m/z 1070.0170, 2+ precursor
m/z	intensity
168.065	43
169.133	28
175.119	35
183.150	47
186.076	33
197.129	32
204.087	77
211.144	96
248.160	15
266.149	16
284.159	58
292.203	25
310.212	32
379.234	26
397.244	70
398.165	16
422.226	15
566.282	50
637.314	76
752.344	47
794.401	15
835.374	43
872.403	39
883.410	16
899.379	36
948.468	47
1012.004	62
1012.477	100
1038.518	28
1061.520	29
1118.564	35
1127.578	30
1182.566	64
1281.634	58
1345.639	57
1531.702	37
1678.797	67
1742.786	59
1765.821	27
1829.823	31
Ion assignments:
248.160 y2 +TK
422.226 y4 +SS
566.282 y6 +GS
637.314 y7 +A
752.344 y8 +D
899.379 y9 +M(ox)
1012.477 y10 +L
1182.566 y12 +GI
1345.639 y13 +Y
1531.702 y15 +GE
1742.786 y17 +PN
1829.823 y18 +S
211.144 b2 +LP
310.212 b3 +V
397.244 b4 +S
794.401 b8
1127.578 b11 +YGI
835.374 y9-CH4SO
948.468 y10-CH4SO
1118.564 y12-CH4SO
1281.634 y13-CH4SO
1678.797 y17-CH4SO
1765.821 y18-CH4SO
292.203 b3-H2O
379.234 b4-H2O
183.150 a2
1061.520 p-NH3++
169.133 internal PV-CO
197.129 internal PV
266.149 internal PVS-H2O
284.159 internal PVS
398.165 internal PNGE
Best hit: LPVSPNGEYGILM(ox)DAGSSSTK - 99%
Modifications: oxidation on M13; Formula: C91H147N23O34S; Share of listed intensity explained: 81%; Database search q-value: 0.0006; Protein: Uncharacterized protein (DPMN_109762, A0A9D4KAV0); Protein positions: 18-38; Taxon: Dreissena polymorpha; Precursor neutral mass: 2138.019 Da

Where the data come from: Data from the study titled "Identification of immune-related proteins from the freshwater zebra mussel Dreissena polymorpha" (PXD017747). The sample was taken from Dreissena polymorpha. The proteins were cleaved with trypsin. The spectra were recorded on Q Exactive HF.